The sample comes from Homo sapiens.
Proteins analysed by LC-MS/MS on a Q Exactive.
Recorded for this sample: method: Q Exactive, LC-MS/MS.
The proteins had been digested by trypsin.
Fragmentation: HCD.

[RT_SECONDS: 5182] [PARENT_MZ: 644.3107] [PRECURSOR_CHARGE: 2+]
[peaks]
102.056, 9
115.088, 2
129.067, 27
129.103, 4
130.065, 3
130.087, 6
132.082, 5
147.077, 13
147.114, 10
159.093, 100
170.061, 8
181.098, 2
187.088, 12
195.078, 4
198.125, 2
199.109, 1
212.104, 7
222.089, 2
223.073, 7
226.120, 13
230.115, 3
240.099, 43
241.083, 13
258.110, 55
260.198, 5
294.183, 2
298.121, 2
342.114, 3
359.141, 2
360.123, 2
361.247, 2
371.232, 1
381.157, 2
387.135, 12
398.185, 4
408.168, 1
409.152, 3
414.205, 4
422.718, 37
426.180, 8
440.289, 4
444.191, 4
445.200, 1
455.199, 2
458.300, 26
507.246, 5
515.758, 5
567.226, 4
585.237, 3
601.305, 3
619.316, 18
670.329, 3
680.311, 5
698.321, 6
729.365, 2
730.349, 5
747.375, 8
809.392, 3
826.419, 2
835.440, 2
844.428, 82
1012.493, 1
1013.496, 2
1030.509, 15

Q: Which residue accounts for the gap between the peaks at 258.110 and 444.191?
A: For a gap of 186.081, the match is tryptophan (W), with residue mass 186.079.

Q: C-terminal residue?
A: Lysine, symbol K.

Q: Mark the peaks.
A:
- y1, 147.114
- y2, 260.198
- y3, 361.247
- y4, 458.300
- y6, 747.375
- y7, 844.428
- y7++, 422.718
- y8, 1030.509
- y8++, 515.758
- b2, 258.110
- b3, 444.191
- y1-H2O, 129.103
- y1-NH3, 130.087
- y4-H2O, 440.289
- y5-NH3, 601.305
- y6-H2O, 729.365
- y6-NH3, 730.349
- y7-H2O, 826.419
- y7-NH3++, 414.205
- y8-H2O, 1012.493
- y8-NH3++, 507.246
- b2-H2O, 240.099
- b2-NH3, 241.083
- b3-H2O, 426.180
- a1, 102.056
- a2, 230.115
- int. PT-H2O, 181.098
- int. PT, 199.109
- int. C[+57.0215]PT, 359.141
- int. PQ[+0.9840]C[+57.0215], 387.135
- int. PQ[+0.9840]C[+57.0215]PT, 585.237
- int. PQ[+0.9840]C[+57.0215]PTI, 698.321
- Imm-W, 159.093

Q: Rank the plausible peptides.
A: EQWPQ[+0.9840]C[+57.0215]PTIK
Certainty: 0.99